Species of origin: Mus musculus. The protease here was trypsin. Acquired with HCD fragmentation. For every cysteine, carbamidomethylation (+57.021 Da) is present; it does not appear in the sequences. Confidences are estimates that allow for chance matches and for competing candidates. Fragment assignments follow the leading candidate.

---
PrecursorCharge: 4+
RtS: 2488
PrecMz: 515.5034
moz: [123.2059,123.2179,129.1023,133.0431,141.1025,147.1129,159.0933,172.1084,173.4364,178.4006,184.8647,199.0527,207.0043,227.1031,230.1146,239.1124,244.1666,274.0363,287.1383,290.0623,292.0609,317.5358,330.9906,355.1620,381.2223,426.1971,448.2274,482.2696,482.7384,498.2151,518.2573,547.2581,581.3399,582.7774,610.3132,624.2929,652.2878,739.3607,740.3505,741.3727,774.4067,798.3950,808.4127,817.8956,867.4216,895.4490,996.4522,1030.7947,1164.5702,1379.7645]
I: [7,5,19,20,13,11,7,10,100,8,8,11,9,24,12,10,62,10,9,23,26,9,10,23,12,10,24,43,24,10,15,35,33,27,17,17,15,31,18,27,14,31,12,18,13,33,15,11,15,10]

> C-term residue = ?
K = lysine.

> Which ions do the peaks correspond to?
ion	m/z
y1 +K	147.1129
y2 +P	244.1666
y3 +H	381.2223
y4 +T	482.2696
y5 +V	581.3399
y6 +C	741.3727
y7 +G	798.3950
y8 +P	895.4490
y8 2+	448.2274
b4	426.1971
b9 2+	518.2573
b10 2+ +E	582.7774
y1-H2O	129.1023
a2	141.1025
internal-PEQ	355.1620
internal-CVTH	498.2151
internal-PRPMQ	610.3132
internal-PGCVTH	652.2878
internal-PRPMQE	739.3607
Imm-C(cam)	133.0431

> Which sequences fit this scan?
{"APEQPRPMQEPGCVTHPK": "99%"}